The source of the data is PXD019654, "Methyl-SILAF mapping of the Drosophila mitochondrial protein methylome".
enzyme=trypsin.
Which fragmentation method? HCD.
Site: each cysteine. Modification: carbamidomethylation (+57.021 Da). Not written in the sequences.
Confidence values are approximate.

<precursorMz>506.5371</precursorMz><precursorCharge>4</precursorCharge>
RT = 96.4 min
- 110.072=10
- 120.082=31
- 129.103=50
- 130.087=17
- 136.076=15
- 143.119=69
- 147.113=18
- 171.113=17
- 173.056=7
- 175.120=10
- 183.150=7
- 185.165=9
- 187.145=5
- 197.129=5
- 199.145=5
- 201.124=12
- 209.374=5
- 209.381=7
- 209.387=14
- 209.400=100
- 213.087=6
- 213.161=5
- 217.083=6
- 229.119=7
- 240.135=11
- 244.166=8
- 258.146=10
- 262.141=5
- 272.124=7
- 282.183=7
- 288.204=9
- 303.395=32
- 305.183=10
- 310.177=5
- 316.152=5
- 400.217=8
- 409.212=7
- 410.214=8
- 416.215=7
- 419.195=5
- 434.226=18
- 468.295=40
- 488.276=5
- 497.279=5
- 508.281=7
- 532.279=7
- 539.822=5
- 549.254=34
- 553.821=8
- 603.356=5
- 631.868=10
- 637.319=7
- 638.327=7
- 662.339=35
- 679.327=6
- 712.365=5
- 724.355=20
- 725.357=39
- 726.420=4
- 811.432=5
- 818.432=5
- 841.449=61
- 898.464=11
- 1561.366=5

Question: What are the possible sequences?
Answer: KQSLIQHTGLVGVIDEGTK
Conf.: 99%

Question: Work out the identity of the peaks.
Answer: 147.113 -> y1; 305.183 -> y3; 434.226 -> y4; 549.254 -> y5; 662.339 -> y6; 818.432 -> y8; 497.279 -> b9^2; 553.821 -> b10^2; 603.356 -> b11^2; 631.868 -> b12^2; 129.103 -> y1-18; 130.087 -> y1-17; 416.215 -> y4-18; 240.135 -> b2-17; 488.276 -> b9-18^2; 110.072 -> imm(H)

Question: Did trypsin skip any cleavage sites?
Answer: 1 found, after K1.

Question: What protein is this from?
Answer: glycerol kinase (Gk2, Q961K9), residues 23 to 41.